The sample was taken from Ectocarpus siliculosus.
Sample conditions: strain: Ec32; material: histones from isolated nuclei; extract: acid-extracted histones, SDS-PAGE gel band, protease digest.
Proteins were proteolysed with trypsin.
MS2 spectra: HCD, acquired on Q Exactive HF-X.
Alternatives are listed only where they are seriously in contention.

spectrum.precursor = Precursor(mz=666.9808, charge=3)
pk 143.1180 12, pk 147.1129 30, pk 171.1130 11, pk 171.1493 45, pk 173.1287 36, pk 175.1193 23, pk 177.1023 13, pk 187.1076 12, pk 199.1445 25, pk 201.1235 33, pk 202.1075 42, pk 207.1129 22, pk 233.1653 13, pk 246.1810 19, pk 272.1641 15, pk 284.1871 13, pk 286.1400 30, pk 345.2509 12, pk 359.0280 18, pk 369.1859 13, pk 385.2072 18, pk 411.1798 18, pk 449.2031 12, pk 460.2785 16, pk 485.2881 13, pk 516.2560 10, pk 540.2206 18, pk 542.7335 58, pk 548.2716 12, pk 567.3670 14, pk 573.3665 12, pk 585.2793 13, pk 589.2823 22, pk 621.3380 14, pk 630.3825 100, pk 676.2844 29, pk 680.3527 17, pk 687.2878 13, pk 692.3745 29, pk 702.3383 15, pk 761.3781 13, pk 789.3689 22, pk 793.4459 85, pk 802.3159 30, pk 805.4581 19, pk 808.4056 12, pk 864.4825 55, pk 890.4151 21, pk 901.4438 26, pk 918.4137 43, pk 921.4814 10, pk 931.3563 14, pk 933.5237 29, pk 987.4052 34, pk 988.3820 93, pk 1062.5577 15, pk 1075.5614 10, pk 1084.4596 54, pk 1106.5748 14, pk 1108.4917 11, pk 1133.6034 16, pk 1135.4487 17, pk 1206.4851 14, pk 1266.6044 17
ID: C[Propionamide]VHEFDEGFAYGLDVVK (leaning)
Neutral mass: 1997.921 Da
Fragment matches:
ion	m/z
y1	147.1129
y3++	173.1287
y2	246.1810
internal GLD	286.1400
y3	345.2509
internal GLDV	385.2072
b3	411.1798
internal YGLD	449.2031
y4	460.2785
b4	540.2206
y5	573.3665
y6	630.3825
b5	687.2878
y7	793.4459
b6	802.3159
y8	864.4825
b7	931.3563
b8	988.3820
b9	1135.4487
b10	1206.4851